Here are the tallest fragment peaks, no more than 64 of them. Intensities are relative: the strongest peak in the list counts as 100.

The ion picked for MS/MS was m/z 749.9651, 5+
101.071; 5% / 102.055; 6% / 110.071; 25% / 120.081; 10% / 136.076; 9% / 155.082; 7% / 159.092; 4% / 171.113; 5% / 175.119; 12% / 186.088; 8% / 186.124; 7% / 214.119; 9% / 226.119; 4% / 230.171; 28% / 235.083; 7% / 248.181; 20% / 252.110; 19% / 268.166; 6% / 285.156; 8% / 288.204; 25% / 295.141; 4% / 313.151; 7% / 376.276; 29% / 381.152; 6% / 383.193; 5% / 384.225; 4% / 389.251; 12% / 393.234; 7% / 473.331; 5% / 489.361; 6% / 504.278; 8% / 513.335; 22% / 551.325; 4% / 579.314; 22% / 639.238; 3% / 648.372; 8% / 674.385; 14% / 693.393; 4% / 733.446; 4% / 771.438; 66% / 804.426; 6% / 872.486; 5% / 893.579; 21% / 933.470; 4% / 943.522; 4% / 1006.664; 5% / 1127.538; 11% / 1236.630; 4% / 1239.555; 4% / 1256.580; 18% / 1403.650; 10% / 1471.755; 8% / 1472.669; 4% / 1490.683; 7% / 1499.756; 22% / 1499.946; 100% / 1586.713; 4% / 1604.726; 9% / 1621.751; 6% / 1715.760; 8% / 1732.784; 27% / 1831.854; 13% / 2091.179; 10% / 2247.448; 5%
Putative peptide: NHEEEMK[+229.1629]EFSNQVVGQVNVEMDATPGIDLTR, probability 99%
Elemental formula: C155[13C]4H254N43[15N]O56S2
Theoretical neutral mass: 3744.7926 Da
Precursor mass error: -0.9 ppm
Share of listed intensity explained: 52%
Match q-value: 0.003
Taxon: Homo sapiens
Measured neutral mass: 3744.789 Da
Residues the ladder does not order: N1-H2, M6-K7, V14-D22, G26-I27, L29-T30
Peak identities:
101.071; 5% = Q immonium / 102.055; 6% = E immonium / 110.071; 25% = H immonium / 120.081; 10% = F immonium / 136.076; 9% = unknown / 155.082; 7% = internal PG / 159.092; 4% = unknown / 171.113; 5% = internal GI / 175.119; 12% = y1 / 186.088; 8% = internal GQ / 186.124; 7% = y3-H2O^2+ / 214.119; 9% = internal VN / 226.119; 4% = unknown / 230.171; 28% = tag ion / 235.083; 7% = b2-NH3 / 248.181; 20% = unknown / 252.110; 19% = b2 / 268.166; 6% = internal PGI / 285.156; 8% = internal VGQ / 288.204; 25% = unknown / 295.141; 4% = unknown / 313.151; 7% = unknown / 376.276; 29% = unknown / 381.152; 6% = b3 / 383.193; 5% = internal PGID / 384.225; 4% = internal QVVG / 389.251; 12% = y3 / 393.234; 7% = unknown / 473.331; 5% = unknown / 489.361; 6% = unknown / 504.278; 8% = y4 / 513.335; 22% = unknown / 551.325; 4% = unknown / 579.314; 22% = unknown / 639.238; 3% = b5 / 648.372; 8% = unknown / 674.385; 14% = y6 / 693.393; 4% = unknown / 733.446; 4% = unknown / 771.438; 66% = y7 / 804.426; 6% = unknown / 872.486; 5% = y8 / 893.579; 21% = unknown / 933.470; 4% = unknown / 943.522; 4% = y9 / 1006.664; 5% = unknown / 1127.538; 11% = b7 / 1236.630; 4% = unknown / 1239.555; 4% = b8-NH3 / 1256.580; 18% = b8 / 1403.650; 10% = b9 / 1471.755; 8% = unknown / 1472.669; 4% = b10-H2O / 1490.683; 7% = b10 / 1499.756; 22% = unknown / 1499.946; 100% = unknown / 1586.713; 4% = b11-H2O / 1604.726; 9% = b11 / 1621.751; 6% = unknown / 1715.760; 8% = b12-NH3 / 1732.784; 27% = b12 / 1831.854; 13% = b13 / 2091.179; 10% = unknown / 2247.448; 5% = unknown

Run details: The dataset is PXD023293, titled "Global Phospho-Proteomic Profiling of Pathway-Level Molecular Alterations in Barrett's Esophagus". Taxon: Homo sapiens. Pilot study mapping proteome and phosphoproteome changes in Barrett's esophagus lesions versus paired adjacent normal squamous tissue and biopsies from non-Barrett's patients. Two cohorts of ten biopsies each (discovery, deeply fractionated; validation, shallow) were TMT-multiplexed, with phosphopeptide enrichment. Sample conditions: material: esophageal biopsy; multiplexed: Barrett's esophagus, paired adjacent normal and non-Barrett's control biopsies. Digested with trypsin. The spectra were recorded on Q Exactive HF-X. Note that fragments of known charge are reported as if singly charged.